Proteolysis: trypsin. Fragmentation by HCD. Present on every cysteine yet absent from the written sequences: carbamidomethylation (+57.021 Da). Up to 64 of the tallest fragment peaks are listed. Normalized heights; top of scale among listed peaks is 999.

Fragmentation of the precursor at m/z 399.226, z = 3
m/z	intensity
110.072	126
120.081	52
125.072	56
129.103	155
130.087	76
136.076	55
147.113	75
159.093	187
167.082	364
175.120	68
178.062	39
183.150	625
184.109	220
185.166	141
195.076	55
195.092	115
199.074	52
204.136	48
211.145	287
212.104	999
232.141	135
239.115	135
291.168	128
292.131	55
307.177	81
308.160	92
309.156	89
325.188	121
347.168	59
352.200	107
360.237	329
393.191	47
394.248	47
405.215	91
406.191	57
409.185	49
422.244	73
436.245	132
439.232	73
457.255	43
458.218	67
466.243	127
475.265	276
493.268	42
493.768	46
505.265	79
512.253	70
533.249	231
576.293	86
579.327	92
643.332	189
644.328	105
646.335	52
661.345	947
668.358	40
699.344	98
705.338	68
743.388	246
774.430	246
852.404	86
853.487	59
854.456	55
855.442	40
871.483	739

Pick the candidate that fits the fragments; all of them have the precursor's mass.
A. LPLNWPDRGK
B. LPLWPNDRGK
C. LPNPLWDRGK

C (LPNPLWDRGK). Tally of matched b and y ions: 6 for A, 6 for B and 12 for C.

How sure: 0.99
Fragment assignments: 129.103 (y1-H2O) | 130.087 (y1-NH3) | 147.113 (y1) | 159.093 (immonium W) | 183.150 (a2) | 184.109 (internal PN-CO) | 204.136 (y2) | 211.145 (b2) | 212.104 (internal PN) | 291.168 (y7³⁺) | 307.177 (b3-H2O) | 308.160 (b3-NH3) | 309.156 (internal PNP) | 325.188 (b3) | 360.237 (y3) | 394.248 (a4) | 405.215 (b4-NH3) | 422.244 (b4) | 436.245 (y7²⁺) | 457.255 (y4-H2O) | 458.218 (internal WDR) | 475.265 (y4) | 493.268 (y8²⁺) | 493.768 (y8²⁺ 13C) | 512.253 (internal PLWD) | 643.332 (y5-H2O) | 661.345 (y5) | 668.358 (internal PLWDR) | 774.430 (y6) | 854.456 (y7-NH3) | 871.483 (y7)